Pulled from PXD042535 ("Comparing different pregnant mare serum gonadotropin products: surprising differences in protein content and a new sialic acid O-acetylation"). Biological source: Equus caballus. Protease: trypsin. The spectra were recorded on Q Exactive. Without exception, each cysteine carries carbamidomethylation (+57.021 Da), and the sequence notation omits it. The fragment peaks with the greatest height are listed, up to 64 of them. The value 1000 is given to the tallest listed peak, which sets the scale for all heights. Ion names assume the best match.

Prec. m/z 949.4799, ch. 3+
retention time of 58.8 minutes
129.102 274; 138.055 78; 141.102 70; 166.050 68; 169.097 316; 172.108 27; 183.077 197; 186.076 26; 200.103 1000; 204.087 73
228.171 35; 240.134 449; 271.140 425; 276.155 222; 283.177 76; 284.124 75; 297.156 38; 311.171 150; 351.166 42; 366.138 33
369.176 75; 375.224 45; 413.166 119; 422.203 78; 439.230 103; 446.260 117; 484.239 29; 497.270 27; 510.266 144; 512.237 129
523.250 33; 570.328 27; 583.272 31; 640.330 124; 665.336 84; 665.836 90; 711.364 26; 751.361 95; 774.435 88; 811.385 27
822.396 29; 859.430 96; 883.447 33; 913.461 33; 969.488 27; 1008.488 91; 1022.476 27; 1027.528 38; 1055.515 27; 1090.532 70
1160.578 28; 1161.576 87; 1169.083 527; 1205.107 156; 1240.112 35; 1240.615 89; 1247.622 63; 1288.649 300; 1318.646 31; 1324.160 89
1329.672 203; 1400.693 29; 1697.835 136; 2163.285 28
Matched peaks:
- 276.155: y2
- 375.224: y3
- 446.260: y4
- 774.435: y7
- 1090.532: y10
- 1161.576: y11
- 1329.672: y13
- 665.336: y13++
- 1400.693: y14
- 1697.835: y17
- 913.461: y18++
- 1027.528: y20++
- 1169.083: y23++
- 1240.112: y25++
- 1288.649: y26++
- 859.430: y26+++
- 1324.160: y27++
- 200.103: b2
- 271.140: b3
- 439.230: b5
- 510.266: b6
- 1160.578: y23-NH3++
- 183.077: b2-NH3
- 351.166: b4-NH3
- 422.203: b5-NH3
- 172.108: a2
- 141.102: int. AP-CO
- 169.097: int. AP
- 228.171: int. VK
- 240.134: int. APA
- 284.124: int. PAD
- 297.156: int. QAP
- 311.171: int. APAA
- 369.176: int. PAEA
- 413.166: int. PADE
- 512.237: int. PADEV
- 523.250: int. PAAPAD
- 640.330: int. PADEVK
- 665.836: y13++ 13C
- 1240.615: y25++ 13C
Suggested sequence: AQAPAAPADEVKPAEAPAANSDQTVAVKE (almost certain)
Mods: none
Molecular formula: C121H196N34O45
Theoretical neutral mass: 2845.4094 Da
Residues the ladder does not order: A1-Q2, P7-D9, E10-V11, P13-E15, P17-A18, N20-D22, Q23-V25, K28-E29